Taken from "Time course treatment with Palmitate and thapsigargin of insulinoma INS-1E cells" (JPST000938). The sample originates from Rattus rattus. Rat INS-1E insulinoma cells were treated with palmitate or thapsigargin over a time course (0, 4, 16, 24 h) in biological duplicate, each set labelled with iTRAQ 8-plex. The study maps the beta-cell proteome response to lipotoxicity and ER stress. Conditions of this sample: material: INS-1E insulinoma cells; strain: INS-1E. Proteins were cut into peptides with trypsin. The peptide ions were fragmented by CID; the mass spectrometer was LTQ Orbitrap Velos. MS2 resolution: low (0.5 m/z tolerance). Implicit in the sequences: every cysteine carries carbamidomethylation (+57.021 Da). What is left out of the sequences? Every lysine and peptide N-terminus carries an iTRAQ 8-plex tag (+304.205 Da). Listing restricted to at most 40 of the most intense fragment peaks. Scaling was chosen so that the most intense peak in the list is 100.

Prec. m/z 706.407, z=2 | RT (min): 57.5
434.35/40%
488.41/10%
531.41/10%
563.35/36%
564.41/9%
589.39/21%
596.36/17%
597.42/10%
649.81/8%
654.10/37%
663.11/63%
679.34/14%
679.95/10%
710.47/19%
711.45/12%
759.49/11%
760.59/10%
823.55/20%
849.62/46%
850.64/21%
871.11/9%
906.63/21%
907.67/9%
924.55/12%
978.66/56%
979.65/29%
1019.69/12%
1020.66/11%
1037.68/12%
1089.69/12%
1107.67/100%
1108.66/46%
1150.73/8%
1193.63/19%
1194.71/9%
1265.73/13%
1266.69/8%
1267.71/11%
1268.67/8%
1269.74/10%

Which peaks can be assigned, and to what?
434.35 -> b1 | 488.41 -> y4 | 563.35 -> b2 | 564.41 -> b2 iso1 | 589.39 -> y5 | 654.10 -> b8++ | 710.47 -> b3 | 823.55 -> b4 | 849.62 -> y7 | 850.64 -> y7 iso1 | 906.63 -> b5-H2O | 907.67 -> b5-H2O iso1 | 924.55 -> b5 | 978.66 -> y8 | 979.65 -> y8 iso1 | 1019.69 -> b6-H2O | 1037.68 -> b6 | 1150.73 -> b7

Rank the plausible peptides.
{"EEFLTLIRS": "near certain"}

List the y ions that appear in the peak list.
y4, y5, y7 and y8.

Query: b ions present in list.
b1, b2, b3, b4, b5, b6, b7 and b8.

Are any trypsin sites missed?
1, after R8.

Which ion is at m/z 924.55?
m/z 924.55 = b5; the first 5 residues (EEFLT), charge 1+.